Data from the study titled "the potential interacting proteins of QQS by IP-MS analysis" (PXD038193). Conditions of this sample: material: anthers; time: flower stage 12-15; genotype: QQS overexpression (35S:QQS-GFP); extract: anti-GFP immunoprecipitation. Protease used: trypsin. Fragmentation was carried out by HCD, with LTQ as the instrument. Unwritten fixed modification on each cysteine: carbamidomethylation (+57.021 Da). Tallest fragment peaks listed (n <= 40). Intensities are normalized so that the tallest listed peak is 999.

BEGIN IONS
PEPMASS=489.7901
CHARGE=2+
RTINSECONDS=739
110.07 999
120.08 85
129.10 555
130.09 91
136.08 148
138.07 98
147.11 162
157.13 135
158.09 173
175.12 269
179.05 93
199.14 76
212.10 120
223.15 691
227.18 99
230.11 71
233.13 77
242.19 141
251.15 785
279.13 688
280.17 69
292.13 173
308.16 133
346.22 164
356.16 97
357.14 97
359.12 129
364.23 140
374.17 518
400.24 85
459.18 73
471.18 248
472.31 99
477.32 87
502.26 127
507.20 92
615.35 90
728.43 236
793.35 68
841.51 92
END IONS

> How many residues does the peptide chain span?
Residue count: 9.

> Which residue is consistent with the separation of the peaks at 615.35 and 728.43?
Gap of 113.08 observed, consistent with residue mass 113.08 for leucine or isoleucine (L/I).

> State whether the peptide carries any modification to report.
No modifications to list.

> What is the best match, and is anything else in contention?
HLILKPNGS [almost certain, 99%]

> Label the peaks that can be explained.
{"110.07": "imm. H", "251.15": "b2", "223.15": "a2", "374.17": "y4", "728.43": "y7", "346.22": "b3-H2O", "242.19": "internal LK", "364.23": "b3", "502.26": "y5", "212.10": "internal PN", "227.18": "internal LI", "356.16": "y4-H2O", "357.14": "y4-NH3", "841.51": "y8", "615.35": "y6", "477.32": "b4", "400.24": "b7-NH3++"}

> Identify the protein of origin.
Vegetative storage protein 2 (VSP2, O82122), residues 204 to 212; number of other genes with the same peptide: 8.